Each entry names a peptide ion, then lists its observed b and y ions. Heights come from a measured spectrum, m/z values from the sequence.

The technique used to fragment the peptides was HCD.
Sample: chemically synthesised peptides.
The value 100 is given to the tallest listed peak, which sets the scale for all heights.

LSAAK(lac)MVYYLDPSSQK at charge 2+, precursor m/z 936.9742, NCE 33
m=147.113 h=4 y1
m=201.123 h=4 b2
m=272.160 h=17 b3
m=275.171 h=2 y2
m=343.198 h=19 b4
m=362.203 h=8 y3
m=449.235 h=5 y4
m=543.314 h=7 b5
m=546.288 h=100 y5
m=661.315 h=17 y6
m=674.354 h=4 b6
m=773.423 h=2 b7
m=774.399 h=12 y7
m=936.486 h=7 b8
m=937.463 h=23 y8
m=1100.526 h=35 y9
m=1199.594 h=21 y10
m=1330.635 h=22 y11
m=1530.751 h=6 y12

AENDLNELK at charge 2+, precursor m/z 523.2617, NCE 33
m=147.113 h=62 y1
m=201.087 h=62 b2
m=260.197 h=68 y2
m=315.130 h=3 b3
m=389.239 h=10 y3
m=430.157 h=8 b4
m=503.282 h=41 y4
m=616.366 h=38 y5
m=731.393 h=35 y6
m=845.436 h=100 y7
m=974.479 h=7 y8

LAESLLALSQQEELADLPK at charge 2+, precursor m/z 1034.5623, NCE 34
m=147.113 h=16 y1
m=185.128 h=72 b2
m=244.166 h=100 y2
m=314.171 h=28 b3
m=357.250 h=33 y3
m=401.203 h=37 b4
m=472.277 h=28 y4
m=514.287 h=39 b5
m=543.314 h=38 y5
m=627.371 h=16 b6
m=656.398 h=27 y6
m=698.408 h=23 b7
m=785.440 h=18 y7
m=811.492 h=5 b8
m=914.483 h=19 y8
m=1042.542 h=17 y9
m=1170.600 h=18 y10
m=1257.632 h=90 y11
m=1370.716 h=59 y12
m=1441.753 h=61 y13
m=1554.837 h=25 y14
m=1667.921 h=3 y15

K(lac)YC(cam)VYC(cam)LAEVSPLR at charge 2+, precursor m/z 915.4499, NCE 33
m=175.119 h=82 y1
m=288.203 h=14 y2
m=364.187 h=18 b2
m=385.256 h=13 y3
m=472.288 h=14 y4
m=771.436 h=27 y7
m=1259.543 h=100 b9

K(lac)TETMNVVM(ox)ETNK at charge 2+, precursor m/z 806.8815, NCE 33
m=147.113 h=38 y1
m=261.156 h=30 y2
m=302.171 h=100 b2
m=362.203 h=47 y3
m=431.214 h=50 b3
m=491.246 h=34 y4
m=532.261 h=23 b4
m=638.281 h=60 y5
m=737.350 h=71 y6
m=777.345 h=11 b6
m=836.418 h=33 y7
m=876.413 h=15 b7
m=950.461 h=48 y8
m=1081.502 h=47 y9
m=1182.549 h=50 y10
m=1311.592 h=58 y11
m=1412.640 h=23 y12